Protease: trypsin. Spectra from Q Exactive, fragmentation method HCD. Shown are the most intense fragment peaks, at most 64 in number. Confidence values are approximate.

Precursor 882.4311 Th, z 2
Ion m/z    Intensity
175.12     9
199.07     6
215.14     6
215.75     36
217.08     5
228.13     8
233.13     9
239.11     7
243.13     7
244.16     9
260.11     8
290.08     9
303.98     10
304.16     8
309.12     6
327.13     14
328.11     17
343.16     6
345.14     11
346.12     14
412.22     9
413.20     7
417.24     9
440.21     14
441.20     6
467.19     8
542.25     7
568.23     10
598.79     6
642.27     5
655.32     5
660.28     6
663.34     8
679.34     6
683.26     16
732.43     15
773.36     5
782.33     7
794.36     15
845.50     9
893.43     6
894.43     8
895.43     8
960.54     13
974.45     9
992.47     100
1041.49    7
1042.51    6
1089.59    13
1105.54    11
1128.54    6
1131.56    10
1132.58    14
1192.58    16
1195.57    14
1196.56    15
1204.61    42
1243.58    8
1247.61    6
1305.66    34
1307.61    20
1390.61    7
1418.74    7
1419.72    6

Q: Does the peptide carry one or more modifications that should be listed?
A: No modifications to list.

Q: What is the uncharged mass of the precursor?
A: 1762.848 Da, the result of (m/z minus 1.00728) times 2.

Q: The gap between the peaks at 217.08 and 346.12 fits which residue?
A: The residue matching the gap of 129.04 is glutamate (E), residue mass 129.04.

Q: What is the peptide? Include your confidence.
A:
#1 ESELTDEDITTLLER (confidence 99%)

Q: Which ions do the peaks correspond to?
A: 175.12 = y1; 199.07 = b2-H2O; 217.08 = b2; 304.16 = y2; 328.11 = b3-H2O; 346.12 = b3; 417.24 = y3; 441.20 = b4-H2O; 542.25 = b5-H2O; 732.43 = y6; 845.50 = y7; 960.54 = y8; 1089.59 = y9; 1204.61 = y10; 1305.66 = y11; 1418.74 = y12

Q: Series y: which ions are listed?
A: y1, y2, y3, y6, y7, y8, y9, y10, y11 and y12.

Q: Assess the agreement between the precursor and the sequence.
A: Calc. m/z 882.4309, error +0.2 ppm.